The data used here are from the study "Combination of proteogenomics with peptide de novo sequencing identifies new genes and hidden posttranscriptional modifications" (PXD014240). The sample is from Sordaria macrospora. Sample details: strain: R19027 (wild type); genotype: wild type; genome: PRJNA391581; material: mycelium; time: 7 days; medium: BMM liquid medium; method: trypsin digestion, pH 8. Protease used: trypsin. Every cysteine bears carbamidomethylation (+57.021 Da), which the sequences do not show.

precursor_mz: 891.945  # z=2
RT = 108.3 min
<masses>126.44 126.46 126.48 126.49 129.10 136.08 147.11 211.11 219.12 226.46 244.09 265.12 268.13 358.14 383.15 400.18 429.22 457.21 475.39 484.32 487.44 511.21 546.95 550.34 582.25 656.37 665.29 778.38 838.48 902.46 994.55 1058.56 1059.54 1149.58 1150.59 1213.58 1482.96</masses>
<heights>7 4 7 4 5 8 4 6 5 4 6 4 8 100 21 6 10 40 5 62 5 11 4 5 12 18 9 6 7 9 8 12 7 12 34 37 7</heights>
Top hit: (pyro)-QVM(ox)VIPVGM(ox)GFLDYAK, probability 90%
Mods: cyclisation to pyroglutamate on the N-terminus, oxidation on M3 and oxidation on M9
Matched intensity: 42%
Backbone bonds with an ion: 5 of 15
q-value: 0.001
Protein: threonine--tRNA ligase (SMACR_03505, A0A8S8ZFC1)
Residues: 666-681
Assigned peaks:
129.10	y1-H2O
136.08	immonium Y
147.11	y1
211.11	b2
358.14	b3
429.22	a4
457.21	b4
778.38	y14-NH3^2
1213.58	y11